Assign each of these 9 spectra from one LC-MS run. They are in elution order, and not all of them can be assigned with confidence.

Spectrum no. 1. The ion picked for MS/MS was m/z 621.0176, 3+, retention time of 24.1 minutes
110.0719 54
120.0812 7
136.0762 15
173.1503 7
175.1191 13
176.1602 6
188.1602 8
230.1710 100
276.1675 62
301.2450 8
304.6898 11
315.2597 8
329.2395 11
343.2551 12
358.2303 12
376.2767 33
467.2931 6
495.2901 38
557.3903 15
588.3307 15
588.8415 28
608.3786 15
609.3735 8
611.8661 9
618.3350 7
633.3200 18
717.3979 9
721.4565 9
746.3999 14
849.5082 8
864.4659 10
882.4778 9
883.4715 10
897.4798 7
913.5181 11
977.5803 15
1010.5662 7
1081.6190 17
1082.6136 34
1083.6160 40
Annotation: 175.1191 (y1), 276.1675 (y2), 633.3200 (y5), 746.3999 (y6), 883.4715 (y7), 358.2303 (b1), 495.2901 (b2), 608.3786 (b3), 304.6898 (b3²⁺), 721.4565 (b4), 849.5082 (b6), 977.5803 (b7), 467.2931 (a2), 110.0719 (imm H), 230.1710 (tag ion)
Match: (tmt)-QHIIAGQHILEDTR isolated at M+1
Posterior probability: 0.99
Molecular formula: C78[13C]4H135N24[15N]O24; Share of listed intensity explained: 53%; Cleavages seen: 10 of 13; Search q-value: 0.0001; Organism: Homo sapiens; Order taken from the database: A5-G6, L10-D12

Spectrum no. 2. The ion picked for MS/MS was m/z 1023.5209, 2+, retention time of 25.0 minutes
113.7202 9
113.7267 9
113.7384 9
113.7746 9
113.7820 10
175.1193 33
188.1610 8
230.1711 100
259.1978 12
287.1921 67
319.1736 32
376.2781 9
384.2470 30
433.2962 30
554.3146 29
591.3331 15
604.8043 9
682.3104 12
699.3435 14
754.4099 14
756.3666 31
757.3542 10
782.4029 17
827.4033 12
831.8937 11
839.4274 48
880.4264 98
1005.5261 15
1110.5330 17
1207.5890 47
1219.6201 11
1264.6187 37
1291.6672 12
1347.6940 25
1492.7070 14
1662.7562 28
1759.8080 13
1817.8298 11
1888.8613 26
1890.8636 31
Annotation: 175.1193 (y1), 319.1736 (y3), 699.3435 (y7), 756.3666 (y8), 827.4033 (y9), 1207.5890 (y13), 1264.6187 (y14), 1492.7070 (y16), 831.8937 (y18²⁺), 880.4264 (y19²⁺), 287.1921 (b1), 384.2470 (b2), 554.3146 (b4), 782.4029 (b6), 839.4274 (b7), 1219.6201 (b11), 1347.6940 (b13), 682.3104 (y7-NH3), 259.1978 (a1), 754.4099 (a6), 230.1711 (tag ion)
Match: (tmt)-GPP(ox)GPMGPP(ox)GLAGPPGESGR
Posterior probability: 0.70

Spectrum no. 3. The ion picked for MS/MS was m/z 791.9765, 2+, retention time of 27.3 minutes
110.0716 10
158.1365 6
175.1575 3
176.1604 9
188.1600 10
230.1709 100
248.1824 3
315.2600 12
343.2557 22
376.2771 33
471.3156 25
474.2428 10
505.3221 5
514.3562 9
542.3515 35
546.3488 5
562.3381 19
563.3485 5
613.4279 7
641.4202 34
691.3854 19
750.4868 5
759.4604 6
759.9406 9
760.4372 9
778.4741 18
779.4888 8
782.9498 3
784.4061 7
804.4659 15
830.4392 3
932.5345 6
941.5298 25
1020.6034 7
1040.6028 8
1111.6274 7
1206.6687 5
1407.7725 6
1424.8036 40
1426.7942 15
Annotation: 376.2771 (y1), 505.3221 (y2), 562.3381 (y3), 691.3854 (y4), 804.4659 (y5), 941.5298 (y6), 1040.6028 (y7), 1111.6274 (y8), 343.2557 (b1), 471.3156 (b2), 542.3515 (b3), 641.4202 (b4), 778.4741 (b5), 1020.6034 (b7), 1206.6687 (b9), 315.2600 (a1), 514.3562 (a3), 613.4279 (a4), 750.4868 (a5), 782.9498 (precursor-NH3²⁺), 110.0716 (imm H), 230.1709 (tag ion)
Match: (tmt)-LQAVHLEGEK(tmt) isolated at M+1
Posterior probability: 0.99
Molecular formula: C65[13C]8H122N16[15N]2O20; Share of listed intensity explained: 73%; Cleavages seen: 9 of 9; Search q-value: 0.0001; Organism: Homo sapiens; Order taken from the database: none

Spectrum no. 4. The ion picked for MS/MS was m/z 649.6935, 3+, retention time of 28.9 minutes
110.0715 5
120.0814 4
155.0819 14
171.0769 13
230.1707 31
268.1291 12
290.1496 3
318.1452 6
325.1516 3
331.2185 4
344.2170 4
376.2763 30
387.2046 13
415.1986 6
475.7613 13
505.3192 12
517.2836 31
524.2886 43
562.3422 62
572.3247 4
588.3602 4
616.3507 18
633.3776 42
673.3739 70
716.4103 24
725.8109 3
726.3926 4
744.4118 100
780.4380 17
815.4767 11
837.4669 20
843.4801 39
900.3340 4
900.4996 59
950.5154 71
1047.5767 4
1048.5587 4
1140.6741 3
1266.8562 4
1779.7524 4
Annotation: 376.2763 (y1), 505.3192 (y2), 562.3422 (y3), 633.3776 (y4), 837.4669 (y6), 950.5154 (y7), 475.7613 (y7²⁺), 1047.5767 (y8), 524.2886 (y8²⁺), 331.2185 (b1), 517.2836 (b3), 616.3507 (b4), 673.3739 (b5), 744.4118 (b6), 843.4801 (b7), 900.4996 (b8), 726.3926 (b6-H2O), 588.3602 (a4), 716.4103 (a6), 155.0819 (int GP), 171.0769 (int P(ox)G), 268.1291 (int GPP(ox)), 318.1452 (int P(ox)GF), 325.1516 (int GPP(ox)G), 415.1986 (int PP(ox)GF), 120.0814 (imm F), 230.1707 (tag ion)
Match: (tmt)-TGEVGAVGPP(ox)GFAGEK(tmt)
Posterior probability: 0.90
Molecular formula: C81[13C]8H141N19[15N]2O27; Share of listed intensity explained: 90%; Cleavages seen: 13 of 15; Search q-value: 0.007; Organism: Homo sapiens; Order taken from the database: G2-E3, G11-F12

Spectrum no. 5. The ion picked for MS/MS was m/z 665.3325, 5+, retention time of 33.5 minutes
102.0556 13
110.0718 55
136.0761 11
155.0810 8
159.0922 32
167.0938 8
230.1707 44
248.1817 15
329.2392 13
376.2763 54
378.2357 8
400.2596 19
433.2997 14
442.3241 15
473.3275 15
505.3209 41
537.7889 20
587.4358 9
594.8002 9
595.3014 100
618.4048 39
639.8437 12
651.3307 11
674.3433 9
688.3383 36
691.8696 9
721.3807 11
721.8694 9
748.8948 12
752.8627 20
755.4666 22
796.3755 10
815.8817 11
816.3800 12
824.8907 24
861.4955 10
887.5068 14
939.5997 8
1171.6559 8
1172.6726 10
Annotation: 376.2763 (y1), 505.3209 (y2), 618.4048 (y3), 755.4666 (y4), 378.2357 (y4²⁺), 587.4358 (b1), 400.2596 (b3²⁺), 537.7889 (b5²⁺), 595.3014 (b6²⁺), 688.3383 (b7²⁺), 752.8627 (b8²⁺), 796.3755 (b9²⁺), 824.8907 (b10²⁺), 815.8817 (b10-H2O²⁺), 816.3800 (b10-NH3²⁺), 102.0556 (imm E), 110.0718 (imm H), 159.0922 (imm W), 230.1707 (tag ion)
Match: (tmt)-K(tmt)PDC(cam)DDWESGLNAM(ox)EC(cam)ALHLEK(tmt) isolated at M+1
Posterior probability: 0.98
Molecular formula: C133[13C]12H228N33[15N]3O46S3; Share of listed intensity explained: 71%; Cleavages seen: 12 of 21; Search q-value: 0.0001; Organism: Homo sapiens; Order taken from the database: P2-D3, C4-D5, L11-L18

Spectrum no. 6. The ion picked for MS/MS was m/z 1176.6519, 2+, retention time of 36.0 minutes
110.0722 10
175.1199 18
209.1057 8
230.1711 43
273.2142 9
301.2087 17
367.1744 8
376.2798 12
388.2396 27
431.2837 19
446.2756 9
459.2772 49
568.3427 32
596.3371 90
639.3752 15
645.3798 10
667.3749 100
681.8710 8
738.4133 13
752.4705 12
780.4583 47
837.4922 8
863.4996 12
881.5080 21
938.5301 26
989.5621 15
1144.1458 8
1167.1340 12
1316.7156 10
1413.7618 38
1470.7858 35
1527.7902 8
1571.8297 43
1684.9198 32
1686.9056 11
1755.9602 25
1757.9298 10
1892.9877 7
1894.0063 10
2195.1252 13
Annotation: 175.1199 (y1), 446.2756 (y4), 989.5621 (y9), 1316.7156 (y12), 1413.7618 (y13), 1470.7858 (y14), 1571.8297 (y15), 1684.9198 (y16), 1755.9602 (y17), 301.2087 (b1), 388.2396 (b2), 459.2772 (b3), 596.3371 (b4), 667.3749 (b5), 780.4583 (b6), 881.5080 (b7), 938.5301 (b8), 681.8710 (b12²⁺), 738.4133 (b13²⁺), 863.4996 (b7-H2O), 273.2142 (a1), 431.2837 (a3), 568.3427 (a4), 1167.1340 (precursor-H2O²⁺), 209.1057 (int AH), 367.1744 (int SAHA), 110.0722 (imm H), 230.1711 (tag ion)
Match: (tmt)-ASAHAITGPPTELITSEVTAR isolated at M+1
Posterior probability: 0.99
Molecular formula: C99[13C]4H172N27[15N]O34; Share of listed intensity explained: 86%; Cleavages seen: 13 of 20; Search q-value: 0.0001; Organism: Homo sapiens; Order taken from the database: P10-E12, I14-E17, V18-A20

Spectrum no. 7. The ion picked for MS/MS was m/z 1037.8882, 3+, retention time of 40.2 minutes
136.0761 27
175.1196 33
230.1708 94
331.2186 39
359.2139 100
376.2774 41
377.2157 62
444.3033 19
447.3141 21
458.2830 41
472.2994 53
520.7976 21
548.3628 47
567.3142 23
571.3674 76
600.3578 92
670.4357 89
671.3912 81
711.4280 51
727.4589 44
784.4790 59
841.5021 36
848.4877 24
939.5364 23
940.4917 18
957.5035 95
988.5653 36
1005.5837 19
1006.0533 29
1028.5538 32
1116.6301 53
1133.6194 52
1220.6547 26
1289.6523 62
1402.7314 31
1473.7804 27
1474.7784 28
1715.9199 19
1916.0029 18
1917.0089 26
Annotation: 376.2774 (y1), 447.3141 (y2), 548.3628 (y3), 711.4280 (y4), 848.4877 (y5), 1133.6194 (y8), 567.3142 (y8²⁺), 1220.6547 (y9), 359.2139 (b1), 458.2830 (b2), 571.3674 (b3), 670.4357 (b4), 727.4589 (b5), 939.5364 (b7), 331.2186 (a1), 136.0761 (imm Y), 230.1708 (tag ion)
Match: (tmt)-EVIVGPDTTSYSLADLSPSTHYTAK(tmt) isolated at M+1
Posterior probability: 0.99
Molecular formula: C133[13C]8H222N30[15N]2O46; Share of listed intensity explained: 46%; Cleavages seen: 13 of 24; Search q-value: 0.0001; Organism: Homo sapiens; Order taken from the database: P6-D7, T8-L16, P18-T20

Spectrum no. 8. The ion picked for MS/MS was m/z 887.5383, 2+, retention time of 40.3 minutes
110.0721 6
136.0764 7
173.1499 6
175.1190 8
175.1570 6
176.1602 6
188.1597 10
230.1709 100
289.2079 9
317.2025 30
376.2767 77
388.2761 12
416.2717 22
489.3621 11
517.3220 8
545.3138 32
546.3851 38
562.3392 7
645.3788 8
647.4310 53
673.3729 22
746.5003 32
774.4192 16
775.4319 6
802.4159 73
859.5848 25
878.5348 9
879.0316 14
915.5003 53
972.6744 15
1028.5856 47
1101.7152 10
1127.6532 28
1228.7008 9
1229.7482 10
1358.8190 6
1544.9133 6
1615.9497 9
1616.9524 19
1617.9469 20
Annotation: 376.2767 (y1), 489.3621 (y2), 546.3851 (y3), 647.4310 (y4), 746.5003 (y5), 859.5848 (y6), 972.6744 (y7), 1101.7152 (y8), 1358.8190 (y10), 317.2025 (b1), 416.2717 (b2), 545.3138 (b3), 673.3729 (b4), 802.4159 (b5), 915.5003 (b6), 1028.5856 (b7), 1127.6532 (b8), 1228.7008 (b9), 289.2079 (a1), 388.2761 (a2), 517.3220 (a3), 645.3788 (a4), 774.4192 (a5), 878.5348 (precursor-H2O²⁺), 879.0316 (precursor-NH3²⁺), 230.1709 (tag ion)
Match: (tmt)-SVEQEILVTGIK(tmt)
Posterior probability: 0.99
Molecular formula: C74[13C]8H142N16[15N]2O24; Share of listed intensity explained: 86%; Cleavages seen: 11 of 11; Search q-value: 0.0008; Organism: Homo sapiens; Termini: one end was not made by the enzyme; Order taken from the database: none

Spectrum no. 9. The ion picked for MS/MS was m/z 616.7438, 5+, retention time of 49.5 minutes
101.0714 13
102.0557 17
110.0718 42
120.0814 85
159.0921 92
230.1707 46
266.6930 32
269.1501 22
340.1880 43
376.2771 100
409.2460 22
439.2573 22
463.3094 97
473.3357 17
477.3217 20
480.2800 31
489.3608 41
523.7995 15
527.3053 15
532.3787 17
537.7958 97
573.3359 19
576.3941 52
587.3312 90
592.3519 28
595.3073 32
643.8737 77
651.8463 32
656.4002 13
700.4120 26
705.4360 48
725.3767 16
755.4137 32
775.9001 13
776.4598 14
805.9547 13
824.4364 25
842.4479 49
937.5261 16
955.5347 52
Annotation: 532.3787 (y2), 266.6930 (y2²⁺), 480.2800 (y7²⁺), 595.3073 (y9²⁺), 651.8463 (y10²⁺), 725.3767 (y11²⁺), 775.9001 (y12²⁺), 409.2460 (b3²⁺), 537.7958 (b5²⁺), 587.3312 (b6²⁺), 643.8737 (b7²⁺), 700.4120 (b8²⁺), 805.9547 (b10-H2O²⁺), 101.0714 (imm Q), 102.0557 (imm E), 120.0814 (imm F), 230.1707 (tag ion)
Match: (tmt)-DK(tmt)DQEVLLQTFLDDASPGDK(tmt)R isolated at M+2
Posterior probability: 0.98
Molecular formula: C126[13C]12H224N31[15N]3O44; Share of listed intensity explained: 43%; Cleavages seen: 11 of 20; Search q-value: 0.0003; Organism: Homo sapiens; Order taken from the database: D1-D3, Q4-E5, A15-D19, K20-R21

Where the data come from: Sample organism: Homo sapiens. Conditions of this sample: run type: fraction series; material: synovial tissue; mixed groups: rheumatoid arthritis pools and osteoarthritis pools; extract: high pH reversed-phase peptide fraction. Digestion protease: trypsin. The instrument in this experiment was Q Exactive; ions were fragmented by HCD.